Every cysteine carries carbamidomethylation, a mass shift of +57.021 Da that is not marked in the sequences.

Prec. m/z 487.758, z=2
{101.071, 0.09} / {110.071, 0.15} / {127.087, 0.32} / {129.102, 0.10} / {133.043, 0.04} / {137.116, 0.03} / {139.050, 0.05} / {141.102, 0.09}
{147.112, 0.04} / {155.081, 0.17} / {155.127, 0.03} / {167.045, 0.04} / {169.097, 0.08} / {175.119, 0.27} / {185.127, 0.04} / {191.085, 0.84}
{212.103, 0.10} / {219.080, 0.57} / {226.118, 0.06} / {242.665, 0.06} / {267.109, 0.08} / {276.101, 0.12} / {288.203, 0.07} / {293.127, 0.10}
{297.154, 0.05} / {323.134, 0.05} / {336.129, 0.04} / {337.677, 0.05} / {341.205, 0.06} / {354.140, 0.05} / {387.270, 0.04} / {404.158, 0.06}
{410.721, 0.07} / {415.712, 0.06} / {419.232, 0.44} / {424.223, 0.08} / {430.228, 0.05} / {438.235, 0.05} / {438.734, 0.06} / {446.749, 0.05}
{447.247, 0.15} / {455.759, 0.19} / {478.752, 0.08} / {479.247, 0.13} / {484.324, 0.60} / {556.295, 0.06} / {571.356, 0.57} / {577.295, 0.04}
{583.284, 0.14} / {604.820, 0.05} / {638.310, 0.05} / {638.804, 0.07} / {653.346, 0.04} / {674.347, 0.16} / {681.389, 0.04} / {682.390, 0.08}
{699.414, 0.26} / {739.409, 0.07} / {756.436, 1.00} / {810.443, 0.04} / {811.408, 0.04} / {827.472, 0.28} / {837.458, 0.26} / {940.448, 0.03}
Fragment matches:
* 175.119 = y1 +R
* 288.203 = y2 +L
* 387.270 = y3 +V
* 484.324 = y4 +P
* 242.665 = y4^2+
* 571.356 = y5 +S
* 699.414 = y6 +Q
* 756.436 = y7 +G
* 827.472 = y8 +A
* 219.080 = b2 +M(ox)A
* 276.101 = b3 +G
* 404.158 = b4 +Q
* 682.390 = y6-NH3
* 341.205 = y6-H2O^2+
* 739.409 = y7-NH3
* 810.443 = y8-NH3
* 155.081 = b2-CH4SO
* 212.103 = b3-CH4SO
* 191.085 = a2
* 455.759 = precursor-CH4SO^2+
* 478.752 = precursor-H2O^2+
* 479.247 = precursor-NH3^2+
* 101.071 = imm. Q
Putative peptide: M(ox)AGQSPVLR (0.99)
Molecular formula: C40H71N13O13S | Bonds covered: 8 of 8 | Protein's organism: Homo sapiens | Measured neutral mass: 973.501 Da | Stretches of unproven order: none

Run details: The origin of the sample is Homo sapiens. The fragments were produced by HCD.